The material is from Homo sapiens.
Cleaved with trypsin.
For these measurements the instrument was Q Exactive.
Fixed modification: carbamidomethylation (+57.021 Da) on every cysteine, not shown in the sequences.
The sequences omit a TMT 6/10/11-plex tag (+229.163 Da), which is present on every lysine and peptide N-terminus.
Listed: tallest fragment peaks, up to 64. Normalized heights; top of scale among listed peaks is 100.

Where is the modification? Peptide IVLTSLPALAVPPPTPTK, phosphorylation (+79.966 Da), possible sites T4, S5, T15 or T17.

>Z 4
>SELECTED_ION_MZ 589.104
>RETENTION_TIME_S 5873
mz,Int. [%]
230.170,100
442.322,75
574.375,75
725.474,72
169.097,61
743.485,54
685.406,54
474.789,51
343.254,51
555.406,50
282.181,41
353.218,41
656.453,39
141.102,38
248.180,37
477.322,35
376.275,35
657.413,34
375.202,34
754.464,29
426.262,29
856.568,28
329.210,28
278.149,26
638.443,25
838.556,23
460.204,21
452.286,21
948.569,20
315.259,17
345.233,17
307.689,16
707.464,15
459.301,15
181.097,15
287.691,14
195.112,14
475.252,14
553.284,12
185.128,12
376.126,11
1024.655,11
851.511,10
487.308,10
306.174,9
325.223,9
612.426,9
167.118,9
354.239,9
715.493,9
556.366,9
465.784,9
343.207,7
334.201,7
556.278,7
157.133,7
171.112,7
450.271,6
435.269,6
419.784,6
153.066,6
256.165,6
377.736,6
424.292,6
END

The answer is T15, corresponding to IVLTSLPALAVPPPT[+79.9663]PTK. Fits T15, not T17: y(3)²⁺ at 287.691, y(2) at 477.322 and y(3) at 574.375. The signal assigned to y(6)²⁺ at 475.252, b(5) at 743.485 and b(6) at 856.568 is compatible with T15 and not with S5. A fit to b(4) at 656.453, b(5) at 743.485 and b(6) at 856.568 is obtained with T15 and not with T4.

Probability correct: 0.99
Ion assignments: 230.170 = intact tag, 442.322 = b(2), 574.375 = y(3), 725.474 = b(5)-H2O, 169.097 = internal-PA, 743.485 = b(5), 474.789 = y(7)-H3PO4²⁺, 343.254 = b(1), 555.406 = b(3), 282.181 = internal-LPA, 353.218 = internal-PALA, 656.453 = b(4), 141.102 = internal-PA-CO, 477.322 = y(2), 376.275 = y(1), 657.413 = y(4)-H3PO4, 754.464 = y(5)-H3PO4, 426.262 = y(6)-H3PO4²⁺, 856.568 = b(6), 329.210 = y(4)-H3PO4²⁺, 638.443 = b(4)-H2O, 838.556 = b(6)-H2O, 452.286 = internal-PALAV, 948.569 = y(7)-H3PO4, 315.259 = a(1), 287.691 = y(3)²⁺, 195.112 = internal-PP, 475.252 = y(6)²⁺, 185.128 = internal-AL, 376.126 = internal-PPT[+79.9663], 1024.655 = b(8), 851.511 = y(6)-H3PO4, 167.118 = internal-PP-CO, 715.493 = a(5), 556.366 = y(3)-H2O, 157.133 = internal-AL-CO, 171.112 = internal-AV, 256.165 = internal-ALA, 377.736 = y(5)-H3PO4²⁺